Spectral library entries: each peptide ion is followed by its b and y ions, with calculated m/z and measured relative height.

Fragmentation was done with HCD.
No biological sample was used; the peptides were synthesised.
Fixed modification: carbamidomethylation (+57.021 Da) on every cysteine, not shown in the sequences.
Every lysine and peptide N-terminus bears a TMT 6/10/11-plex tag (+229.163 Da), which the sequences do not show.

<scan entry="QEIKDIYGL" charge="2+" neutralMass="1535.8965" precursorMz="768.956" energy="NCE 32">
<data>
  <peak mz="352.187" int="0.02" label="y3"/>
  <peak mz="358.229" int="0.09" label="b1"/>
  <peak mz="479.310" int="0.08" label="b4++"/>
  <peak mz="487.271" int="0.10" label="b2"/>
  <peak mz="536.824" int="1.00" label="b5++"/>
  <peak mz="593.366" int="0.45" label="b6++"/>
  <peak mz="600.355" int="0.05" label="b3"/>
  <peak mz="674.897" int="0.55" label="b7++"/>
  <peak mz="703.408" int="0.24" label="b8++"/>
  <peak mz="937.556" int="0.05" label="y6"/>
  <peak mz="1050.640" int="0.05" label="y7"/>
  <peak mz="1072.640" int="0.02" label="b5"/>
  <peak mz="1179.682" int="0.06" label="y8"/>
  <peak mz="1185.724" int="0.02" label="b6"/>
</data>
</scan>

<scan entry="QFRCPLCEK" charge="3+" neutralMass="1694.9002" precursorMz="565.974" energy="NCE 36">
<data>
  <peak mz="120.081" int="0.06" label="F immonium"/>
  <peak mz="331.203" int="0.42" label="b3++"/>
  <peak mz="333.178" int="0.05" label="y3++"/>
  <peak mz="358.229" int="0.28" label="b1"/>
  <peak mz="376.276" int="0.51" label="y1"/>
  <peak mz="411.218" int="0.21" label="b4++"/>
  <peak mz="438.247" int="0.12" label="y5++"/>
  <peak mz="459.745" int="0.05" label="b5++"/>
  <peak mz="505.318" int="0.53" label="y2"/>
  <peak mz="516.287" int="0.10" label="b6++"/>
  <peak mz="518.262" int="0.07" label="y6++"/>
  <peak mz="596.302" int="0.13" label="b7++"/>
  <peak mz="660.823" int="0.13" label="b8++"/>
  <peak mz="665.349" int="1.00" label="y3"/>
  <peak mz="669.847" int="0.68" label="y8++"/>
  <peak mz="778.433" int="0.16" label="y4"/>
  <peak mz="875.486" int="0.50" label="y5"/>
  <peak mz="1031.566" int="0.05" label="b6"/>
  <peak mz="1035.516" int="0.13" label="y6"/>
  <peak mz="1320.639" int="0.03" label="b8"/>
</data>
</scan>

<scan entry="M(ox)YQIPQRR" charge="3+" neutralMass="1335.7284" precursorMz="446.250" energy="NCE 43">
<data>
  <peak mz="175.119" int="1.00" label="y1"/>
  <peak mz="278.669" int="0.42" label="y4++"/>
  <peak mz="331.220" int="0.04" label="y2"/>
  <peak mz="335.211" int="0.07" label="y5++"/>
  <peak mz="377.206" int="0.34" label="b1"/>
  <peak mz="399.241" int="0.19" label="y6++"/>
  <peak mz="459.279" int="0.05" label="y3"/>
  <peak mz="480.772" int="0.25" label="y7++"/>
  <peak mz="556.331" int="0.41" label="y4"/>
  <peak mz="668.328" int="0.08" label="b3"/>
  <peak mz="669.415" int="0.04" label="y5"/>
  <peak mz="797.474" int="0.03" label="y6"/>
  <peak mz="960.537" int="0.05" label="y7"/>
</data>
</scan>

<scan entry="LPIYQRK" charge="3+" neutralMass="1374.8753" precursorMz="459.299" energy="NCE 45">
<data>
  <peak mz="330.721" int="0.01" label="y3++"/>
  <peak mz="343.254" int="1.00" label="b1"/>
  <peak mz="376.276" int="0.31" label="y1"/>
  <peak mz="412.253" int="0.02" label="y4++"/>
  <peak mz="440.307" int="0.19" label="b2"/>
  <peak mz="468.795" int="0.01" label="y5++"/>
  <peak mz="517.321" int="0.17" label="y6++"/>
  <peak mz="553.391" int="0.24" label="b3"/>
  <peak mz="716.454" int="0.04" label="b4"/>
  <peak mz="823.499" int="0.03" label="y4"/>
  <peak mz="936.583" int="0.02" label="y5"/>
  <peak mz="1033.636" int="0.06" label="y6"/>
</data>
</scan>